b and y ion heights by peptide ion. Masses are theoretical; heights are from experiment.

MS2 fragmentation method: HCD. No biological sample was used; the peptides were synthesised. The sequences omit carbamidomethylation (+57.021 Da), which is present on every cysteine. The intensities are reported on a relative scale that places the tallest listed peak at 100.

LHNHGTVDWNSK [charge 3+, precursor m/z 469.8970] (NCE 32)
- 147.113 = 27 <y1+>
- 234.145 = 43 <y2+>
- 251.150 = 56 <b2+>
- 251.630 = 30 <b4++>
- 280.140 = 32 <b5++>
- 330.664 = 29 <b6++>
- 348.188 = 44 <y3+>
- 365.193 = 13 <b3+>
- 380.198 = 7 <b7++>
- 437.712 = 24 <b8++>
- 502.252 = 10 <b4+>
- 522.249 = 11 <y9++>
- 530.752 = 8 <b9++>
- 534.267 = 64 <y4+>
- 559.274 = 9 <b5+>
- 579.270 = 20 <y10++>
- 587.773 = 4 <b10++>
- 631.289 = 10 <b11++>
- 647.800 = 32 <y11++>
- 649.294 = 100 <y5+>
- 660.321 = 13 <b6+>
- 748.362 = 41 <y6+>
- 759.390 = 5 <b7+>
- 849.410 = 17 <y7+>
- 874.417 = 19 <b8+>
- 906.432 = 25 <y8+>
- 1043.490 = 12 <y9+>
- 1060.496 = 2 <b9+>

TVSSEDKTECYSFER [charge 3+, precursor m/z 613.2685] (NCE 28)
- 175.119 = 2 <y1+>
- 201.123 = 18 <b2+>
- 226.119 = 1 <y3++>
- 288.155 = 1 <b3+>
- 451.230 = 1 <y3+>
- 538.262 = 4 <y4+>
- 610.274 = 4 <y9++>
- 667.788 = 6 <y10++>
- 701.325 = 3 <y5+>
- 732.309 = 3 <y11++>
- 775.825 = 8 <y12++>
- 819.341 = 100 <y13++>
- 861.356 = 4 <y6+>
- 868.875 = 1 <y14++>
- 990.399 = 4 <y7+>
- 1091.446 = 8 <y8+>
- 1219.541 = 1 <y9+>
- 1334.568 = 1 <y10+>

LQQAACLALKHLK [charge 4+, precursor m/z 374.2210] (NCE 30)
- 147.113 = 70 <y1+>
- 237.162 = 3 <y6+++>
- 242.150 = 91 <b2+>
- 260.197 = 29 <y2+>
- 319.721 = 19 <y5++>
- 328.200 = 5 <y8+++>
- 355.240 = 63 <y6++>
- 370.208 = 83 <b3+>
- 397.256 = 77 <y3+>
- 411.782 = 46 <y7++>
- 412.229 = 3 <b11+++>
- 441.246 = 81 <b4+>
- 491.797 = 61 <y8++>
- 512.283 = 17 <b5+>
- 525.351 = 43 <y4+>
- 527.315 = 33 <y9++>
- 562.834 = 6 <y10++>
- 638.435 = 52 <y5+>
- 709.472 = 100 <y6+>
- 822.556 = 21 <y7+>

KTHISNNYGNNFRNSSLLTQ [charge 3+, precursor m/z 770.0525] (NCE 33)
- 147.076 = 100 <y1+>
- 230.150 = 3 <b2+>
- 248.124 = 77 <y2+>
- 361.208 = 2 <y3+>
- 367.209 = 6 <b3+>
- 398.209 = 4 <b7++>
- 480.293 = 10 <b4+>
- 622.294 = 2 <b11++>
- 762.399 = 2 <y7+>
- 795.411 = 3 <b7+>
- 830.901 = 4 <b14++>
- 874.417 = 3 <b15++>
- 917.933 = 15 <b16++>
- 958.474 = 4 <b8+>
- 974.475 = 21 <b17++>
- 1031.017 = 14 <b18++>
- 1081.541 = 3 <b19++>

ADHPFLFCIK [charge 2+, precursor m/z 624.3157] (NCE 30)
- 147.113 = 43 <y1+>
- 187.071 = 4 <b2+>
- 260.197 = 13 <y2+>
- 324.130 = 66 <b3+>
- 420.228 = 13 <y3+>
- 421.183 = 6 <b4+>
- 462.754 = 16 <y7++>
- 531.284 = 35 <y8++>
- 567.296 = 16 <y4+>
- 680.380 = 12 <y5+>
- 681.336 = 14 <b6+>
- 827.448 = 16 <y6+>
- 924.501 = 100 <y7+>
- 988.435 = 9 <b8+>
- 1061.560 = 7 <y8+>

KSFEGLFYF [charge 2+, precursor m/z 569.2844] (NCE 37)
- 166.086 = 100 <y1+>
- 216.134 = 3 <b2+>
- 329.150 = 37 <y2+>
- 363.203 = 7 <b3+>
- 405.213 = 1 <b7++>
- 492.245 = 8 <b4+>
- 549.267 = 13 <b5+>
- 646.324 = 1 <y5+>
- 662.351 = 44 <b6+>
- 809.419 = 35 <b7+>
- 972.483 = 4 <b8+>

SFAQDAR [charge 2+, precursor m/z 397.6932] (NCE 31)
- 175.119 = 10 <y1+>
- 235.108 = 21 <b2+>
- 245.124 = 1 <y4++>
- 246.156 = 55 <y2+>
- 280.643 = 1 <y5++>
- 306.145 = 1 <b3+>
- 354.177 = 1 <y6++>
- 361.183 = 12 <y3+>
- 489.242 = 23 <y4+>
- 560.279 = 100 <y5+>
- 707.347 = 3 <y6+>

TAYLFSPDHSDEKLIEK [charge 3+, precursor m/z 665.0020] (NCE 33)
- 147.113 = 100 <y1+>
- 173.092 = 56 <b2+>
- 276.155 = 23 <y2+>
- 336.155 = 33 <b3+>
- 389.239 = 14 <y3+>
- 449.239 = 10 <b4+>
- 549.793 = 19 <y9++>
- 607.307 = 14 <y10++>
- 655.833 = 59 <y11++>
- 699.349 = 40 <y12++>
- 772.883 = 44 <y13++>
- 829.425 = 12 <y14++>
- 910.957 = 26 <y15++>
- 961.520 = 12 <y8+>

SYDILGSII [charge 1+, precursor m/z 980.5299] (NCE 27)
- 366.130 = 100 <b3+>
- 479.214 = 96 <b4+>
- 592.298 = 36 <b5+>
- 649.319 = 14 <b6+>
- 736.351 = 26 <b7+>

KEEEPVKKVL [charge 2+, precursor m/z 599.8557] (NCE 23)
- 231.170 = 8 <y2+>
- 258.145 = 5 <b2+>
- 359.265 = 11 <y3+>
- 484.774 = 30 <b8++>
- 516.230 = 10 <b4+>
- 534.308 = 100 <b9++>
- 535.808 = 11 <y9++>
- 683.481 = 7 <y6+>
- 840.446 = 16 <b7+>
- 941.567 = 9 <y8+>
- 968.541 = 16 <b8+>
- 1070.609 = 16 <y9+>

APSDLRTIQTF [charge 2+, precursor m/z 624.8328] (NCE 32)
- 166.086 = 62 <y1+>
- 169.097 = 33 <b2+>
- 256.129 = 6 <b3+>
- 267.134 = 73 <y2+>
- 371.156 = 9 <b4+>
- 371.198 = 3 <b7++>
- 383.216 = 1 <y6++>
- 395.193 = 5 <y3+>
- 427.740 = 4 <b8++>
- 491.769 = 18 <b9++>
- 542.293 = 4 <b10++>
- 589.314 = 22 <y10++>
- 640.341 = 11 <b6+>
- 741.389 = 17 <b7+>
- 765.425 = 18 <y6+>
- 854.473 = 42 <b8+>
- 878.509 = 50 <y7+>
- 982.532 = 67 <b9+>
- 993.536 = 26 <y8+>
- 1080.568 = 100 <y9+>
- 1083.579 = 9 <b10+>
- 1177.621 = 12 <y10+>

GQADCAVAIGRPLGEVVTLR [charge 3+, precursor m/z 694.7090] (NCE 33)
- 175.119 = 10 <y1+>
- 186.087 = 53 <b2+>
- 257.124 = 10 <b3+>
- 288.203 = 2 <y2+>
- 372.151 = 3 <b4+>
- 488.319 = 2 <y4+>
- 492.298 = 2 <y9++>
- 532.182 = 3 <b5+>
- 570.348 = 3 <y10++>
- 587.388 = 4 <y5+>
- 598.859 = 39 <y11++>
- 603.219 = 2 <b6+>
- 655.401 = 25 <y12++>
- 690.920 = 82 <y13++>
- 740.454 = 59 <y14++>
- 773.452 = 2 <y7+>
- 775.972 = 48 <y15++>
- 855.988 = 54 <y16++>
- 913.501 = 56 <y17++>
- 949.020 = 100 <y18++>
- 954.504 = 1 <b19++>
- 983.588 = 12 <y9+>

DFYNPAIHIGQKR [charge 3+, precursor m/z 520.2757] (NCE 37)
- 175.119 = 21 <y1+>
- 263.103 = 29 <b2+>
- 301.193 = 1 <y5++>
- 303.214 = 3 <y2+>
- 369.722 = 33 <y6++>
- 426.166 = 3 <b3+>
- 426.264 = 17 <y7++>
- 431.272 = 3 <y3+>
- 461.783 = 14 <y8++>
- 488.294 = 55 <y4+>
- 510.309 = 100 <y9++>
- 540.209 = 1 <b4+>
- 567.331 = 17 <y10++>
- 601.378 = 47 <y5+>
- 648.862 = 8 <y11++>
- 738.437 = 74 <y6+>
- 851.521 = 26 <y7+>
- 922.558 = 11 <y8+>
- 1019.611 = 21 <y9+>
- 1133.654 = 1 <y10+>